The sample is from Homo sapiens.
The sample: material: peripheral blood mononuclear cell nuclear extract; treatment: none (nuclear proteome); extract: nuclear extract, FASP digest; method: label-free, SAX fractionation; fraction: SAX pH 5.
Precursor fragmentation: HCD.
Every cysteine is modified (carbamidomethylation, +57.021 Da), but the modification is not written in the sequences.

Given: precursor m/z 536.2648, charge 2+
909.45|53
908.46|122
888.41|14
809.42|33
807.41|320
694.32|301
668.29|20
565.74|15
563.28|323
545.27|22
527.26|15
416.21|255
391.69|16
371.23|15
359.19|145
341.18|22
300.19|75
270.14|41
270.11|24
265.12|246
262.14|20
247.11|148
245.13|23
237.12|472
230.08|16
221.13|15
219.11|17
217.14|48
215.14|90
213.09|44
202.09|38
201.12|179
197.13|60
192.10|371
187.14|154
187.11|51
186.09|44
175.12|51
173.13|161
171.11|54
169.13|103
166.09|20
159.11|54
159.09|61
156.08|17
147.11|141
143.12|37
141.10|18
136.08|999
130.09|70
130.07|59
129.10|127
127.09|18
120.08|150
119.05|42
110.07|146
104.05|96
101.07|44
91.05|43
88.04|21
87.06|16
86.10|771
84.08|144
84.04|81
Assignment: YTIMFGPDK
Certainty: almost certain
Other contenders: none close
Formula: C50H74N10O14S | Theoretical neutral mass: 1070.5107 Da | Cleavages seen: 8 of 8 | From protein: Calnexin (CANX, P27824) | Taxon: Homo sapiens | Observed mass: 1070.515 Da | Stretches of unproven order: none
Peak identities:
K-NH3 immonium	84.08
L/I immonium	86.10
D immonium	88.04
M immonium	104.05
F immonium	120.08
y1-H2O	129.10
y1-NH3	130.09
Y immonium	136.08
y1	147.11
internal TI-CO	187.14
internal TI-H2O	197.13
internal PD	213.09
internal TI	215.14
internal IM-CO	217.14
a2	237.12
internal IM	245.13
b2-H2O	247.11
y2	262.14
b2	265.12
internal GPD	270.11
y3-H2O	341.18
y3	359.19
y4	416.21
precursor-H2O++	527.26
y5-H2O	545.27
y5	563.28
y6	694.32
y7	807.41
y8	908.46